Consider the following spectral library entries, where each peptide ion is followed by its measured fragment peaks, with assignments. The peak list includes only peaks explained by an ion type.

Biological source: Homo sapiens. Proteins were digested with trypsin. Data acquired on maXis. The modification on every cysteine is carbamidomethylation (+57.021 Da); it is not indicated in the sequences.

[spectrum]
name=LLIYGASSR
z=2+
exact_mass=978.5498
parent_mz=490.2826
m/z 199.182 | y 34 | id a2
m/z 227.176 | y 54 | id b2
m/z 332.160 | y 24 | id y3-NH3
m/z 334.176 | y 18 | id internal-IYG
m/z 340.260 | y 42 | id b3
m/z 349.184 | y 37 | id y3
m/z 403.195 | y 25 | id y4-NH3
m/z 420.218 | y 23 | id y4
m/z 459.236 | y 16 | id y5-H2O
m/z 477.242 | y 546 | id y5
m/z 622.296 | y 50 | id y6-H2O
m/z 640.304 | y 999 | id y6
m/z 735.379 | y 18 | id y7-H2O
m/z 753.388 | y 740 | id y7
m/z 866.476 | y 117 | id y8
Estimated probability: 99%